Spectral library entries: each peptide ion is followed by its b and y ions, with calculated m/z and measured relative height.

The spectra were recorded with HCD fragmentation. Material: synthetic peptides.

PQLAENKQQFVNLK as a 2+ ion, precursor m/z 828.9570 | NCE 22
147.113=0.17 = y(1);
226.119=0.83 = b(2);
260.197=0.22 = y(2);
339.203=0.74 = b(3);
374.240=1.00 = y(3);
410.240=0.43 = b(4);
473.308=0.32 = y(4);
539.282=0.44 = b(5);
620.377=0.23 = y(5);
653.325=0.19 = b(6);
699.362=0.27 = b(12)^2;
716.401=0.80 = y(12)^2;
748.435=0.35 = y(6);
755.904=1.00 = b(13)^2;
780.431=0.37 = y(13)^2;
781.420=0.34 = b(7);
876.494=0.39 = y(7);
909.479=0.23 = b(8);
1037.537=0.26 = b(9);
1118.632=0.47 = y(9);
1247.674=0.34 = y(10);
1283.674=0.49 = b(11);
1318.711=0.55 = y(11);
1397.717=0.13 = b(12);
1431.795=0.25 = y(12)

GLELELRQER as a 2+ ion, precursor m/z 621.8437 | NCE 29
171.113=0.43 = b(2);
175.119=0.79 = y(1);
300.155=0.33 = b(3);
304.162=0.04 = y(2);
351.206=0.55 = y(5)^2;
413.239=0.05 = b(4);
432.220=0.16 = y(3);
472.270=1.00 = y(7)^2;
536.791=0.06 = y(8)^2;
542.282=0.06 = b(5);
701.405=0.06 = y(5);
811.467=0.11 = b(7);
1068.568=0.59 = b(9)

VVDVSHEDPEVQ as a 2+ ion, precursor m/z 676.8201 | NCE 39
147.076=1.00 = y(1);
199.144=0.13 = b(2);
246.145=0.24 = y(2);
314.171=0.17 = b(3);
375.187=0.01 = y(3);
413.239=0.02 = b(4);
441.204=0.01 = b(8)^2;
472.240=0.03 = y(4);
500.271=0.02 = b(5);
587.267=0.01 = y(5);
637.330=0.05 = b(6);
766.373=0.07 = b(7);
853.369=0.01 = y(7);
881.400=0.18 = b(8);
940.401=0.01 = y(8);
978.453=0.02 = b(9);
1107.495=0.08 = b(10);
1154.496=0.01 = y(10);
1206.564=0.01 = b(11);
1253.564=0.01 = y(11)

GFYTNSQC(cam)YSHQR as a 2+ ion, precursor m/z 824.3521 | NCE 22
303.178=0.31 = y(2);
440.236=0.14 = y(3);
527.268=0.32 = y(4);
640.775=0.92 = y(10)^2;
722.307=1.00 = y(11)^2;
850.362=0.35 = y(6);
978.421=0.14 = y(7);
1065.453=0.35 = y(8);
1179.496=0.40 = y(9);
1280.544=0.31 = y(10);
1345.527=0.15 = b(11)

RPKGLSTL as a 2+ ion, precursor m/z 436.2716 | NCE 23
132.102=0.37 = y(1);
233.150=0.74 = y(2);
254.161=0.43 = b(2);
276.684=0.07 = b(5)^2;
320.182=0.16 = y(3);
370.724=1.00 = b(7)^2;
382.256=0.19 = b(3);
439.278=0.10 = b(4);
552.362=0.65 = b(5);
618.382=0.30 = y(6);
639.394=0.78 = b(6);
715.435=0.17 = y(7);
740.441=0.45 = b(7)

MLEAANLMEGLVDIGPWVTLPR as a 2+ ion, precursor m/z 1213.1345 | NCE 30
175.119=0.12 = y(1);
245.132=0.22 = b(2);
272.172=0.54 = y(2);
374.174=0.23 = b(3);
385.256=0.15 = y(3);
445.212=0.08 = b(4);
486.303=0.36 = y(4);
516.249=0.08 = b(5);
585.372=0.09 = y(5);
630.292=0.17 = b(6);
743.376=0.26 = b(7);
868.504=0.35 = y(7);
874.416=0.03 = b(8);
925.525=1.00 = y(8);
1003.459=0.03 = b(9);
1038.609=0.74 = y(9);
1060.480=0.09 = b(10);
1153.636=0.68 = y(10);
1252.705=0.47 = y(11);
1365.789=0.13 = y(12);
1422.810=0.65 = y(13);
1551.853=0.33 = y(14);
1682.893=0.28 = y(15);
1795.978=0.07 = y(16)

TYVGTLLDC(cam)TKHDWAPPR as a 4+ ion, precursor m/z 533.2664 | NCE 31
175.119=0.09 = y(1);
185.116=0.01 = y(3)^2;
265.118=0.51 = b(2);
364.187=0.02 = b(3);
369.224=0.46 = y(3);
423.205=0.01 = y(10)^3;
439.717=0.11 = y(7)^2;
440.262=0.19 = y(4);
461.547=0.02 = y(11)^3;
499.242=0.07 = y(12)^3;
503.764=0.05 = y(8)^2;
536.937=0.08 = y(13)^3;
554.288=0.06 = y(9)^2;
570.619=0.07 = y(14)^3;
589.626=0.27 = y(15)^3;
622.649=0.17 = y(16)^3;
626.341=0.32 = y(5);
634.304=0.31 = y(10)^2;
691.817=0.89 = y(11)^2;
741.368=0.20 = y(6);
748.359=1.00 = y(12)^2;
804.901=0.33 = y(13)^2;
855.425=0.12 = y(14)^2;
878.427=0.26 = y(7);
883.936=0.44 = y(15)^2;
1006.522=0.04 = y(8);
1107.569=0.02 = y(9)

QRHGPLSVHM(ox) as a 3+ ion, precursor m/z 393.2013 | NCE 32
166.053=0.82 = y(1);
211.617=0.57 = b(3)^2;
240.127=0.29 = b(4)^2;
285.167=0.60 = b(2);
288.654=0.19 = b(5)^2;
303.112=0.96 = y(2);
345.196=0.23 = b(6)^2;
350.178=0.11 = y(6)^2;
388.712=0.38 = b(7)^2;
402.181=0.10 = y(3);
422.226=0.27 = b(3);
438.246=0.11 = b(8)^2;
479.247=1.00 = b(4);
489.213=0.46 = y(4);
506.775=0.04 = b(9)^2;
602.297=0.28 = y(5);
689.384=0.07 = b(6);
699.349=0.07 = y(6);
776.416=0.16 = b(7);
875.485=0.17 = b(8)